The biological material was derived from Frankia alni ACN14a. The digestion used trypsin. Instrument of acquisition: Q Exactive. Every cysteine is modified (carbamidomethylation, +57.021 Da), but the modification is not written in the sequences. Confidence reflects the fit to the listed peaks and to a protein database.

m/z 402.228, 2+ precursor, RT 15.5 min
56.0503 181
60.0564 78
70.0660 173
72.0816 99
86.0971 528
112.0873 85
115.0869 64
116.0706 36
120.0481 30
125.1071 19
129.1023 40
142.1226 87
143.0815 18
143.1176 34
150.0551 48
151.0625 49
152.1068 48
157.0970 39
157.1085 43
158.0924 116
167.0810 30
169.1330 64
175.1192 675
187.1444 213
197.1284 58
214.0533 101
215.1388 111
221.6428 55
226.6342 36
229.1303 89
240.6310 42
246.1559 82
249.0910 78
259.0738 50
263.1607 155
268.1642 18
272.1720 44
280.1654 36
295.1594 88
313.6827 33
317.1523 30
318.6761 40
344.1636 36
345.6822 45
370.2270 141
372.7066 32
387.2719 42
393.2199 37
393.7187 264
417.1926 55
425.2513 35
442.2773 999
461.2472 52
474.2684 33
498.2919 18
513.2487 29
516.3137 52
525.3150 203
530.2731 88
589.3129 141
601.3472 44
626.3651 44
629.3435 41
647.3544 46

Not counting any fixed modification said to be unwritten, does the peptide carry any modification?
Yes. Reportable: oxidation on M3.

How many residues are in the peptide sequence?
7 residues.

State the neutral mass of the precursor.
802.441 Da, obtained as 2 × (m/z − 1.00728).

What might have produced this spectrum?
LTM[Oxidation]PVAR
Certainty: 0.99
Could also be: none in contention

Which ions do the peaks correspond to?
70.0660 -> imm P, 72.0816 -> imm V, 86.0971 -> imm L/I, 112.0873 -> imm R-NH3, 157.1085 -> y_1-H2O, 158.0924 -> y_1-NH3, 175.1192 -> y_1, 187.1444 -> a_2, 197.1284 -> b_2-H2O, 215.1388 -> b_2, 221.6428 -> y_4^2+, 229.1303 -> y_2-NH3, 246.1559 -> y_2, 249.0910 -> int. TM[Oxidation], 263.1607 -> y_5-CH4SO^2+, 268.1642 -> int. PVA, 295.1594 -> y_5^2+, 313.6827 -> y_6-CH4SO^2+, 344.1636 -> b_3-H2O, 345.6822 -> y_6^2+, 370.2270 -> prec-CH4SO^2+, 393.2199 -> prec-H2O^2+, 425.2513 -> y_4-NH3, 442.2773 -> y_4, 525.3150 -> y_5-CH4SO, 589.3129 -> y_5, 626.3651 -> y_6-CH4SO

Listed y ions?
y1, y2, y4, y5 and y6.

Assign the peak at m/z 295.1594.
m/z 295.1594 is due to y_5^2+, that is, the last 5 residues (MPVAR), charge 2+.

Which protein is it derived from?
Oxidoreductase (FRAAL3434, Q0RK80), residues 286 to 292.